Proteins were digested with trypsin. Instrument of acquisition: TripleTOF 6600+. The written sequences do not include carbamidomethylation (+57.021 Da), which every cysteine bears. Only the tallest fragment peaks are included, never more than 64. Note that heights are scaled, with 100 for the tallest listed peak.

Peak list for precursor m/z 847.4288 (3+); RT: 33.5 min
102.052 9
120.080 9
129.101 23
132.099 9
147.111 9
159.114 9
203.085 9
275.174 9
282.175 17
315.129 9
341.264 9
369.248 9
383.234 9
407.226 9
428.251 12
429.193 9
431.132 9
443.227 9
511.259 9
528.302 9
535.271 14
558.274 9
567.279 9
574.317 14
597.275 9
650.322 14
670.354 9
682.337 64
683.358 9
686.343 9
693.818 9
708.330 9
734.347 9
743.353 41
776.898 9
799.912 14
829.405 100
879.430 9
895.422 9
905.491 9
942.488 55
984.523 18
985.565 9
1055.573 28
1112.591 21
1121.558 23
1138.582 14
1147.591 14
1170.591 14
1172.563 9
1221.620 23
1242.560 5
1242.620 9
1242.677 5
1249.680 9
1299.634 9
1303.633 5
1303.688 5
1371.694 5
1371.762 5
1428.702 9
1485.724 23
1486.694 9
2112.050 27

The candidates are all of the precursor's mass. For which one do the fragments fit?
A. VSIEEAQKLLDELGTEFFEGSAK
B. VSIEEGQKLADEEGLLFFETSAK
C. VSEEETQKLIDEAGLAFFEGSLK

VSIEEGQKLADEEGLLFFETSAK, candidate B. How many b and y ions does each candidate match? 3 for A, 16 for B and 1 for C.

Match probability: 99%
Peak identities: {"147.111": "y1", "535.271": "y5", "682.337": "y6", "829.405": "y7", "942.488": "y8", "1112.591": "y10", "2112.050": "y19", "558.274": "b5", "743.353": "b7", "984.523": "b9", "1055.573": "b10", "1170.591": "b11", "1299.634": "b12", "650.322": "b12^2", "1428.702": "b13", "1485.724": "b14", "129.101": "y1-H2O", "282.175": "b3-H2O", "597.275": "b6-H2O", "734.347": "b14-H2O^2", "159.114": "a2", "315.129": "internal EGQ", "428.251": "internal KLAD", "429.193": "internal IEEG", "120.080": "imm(F)"}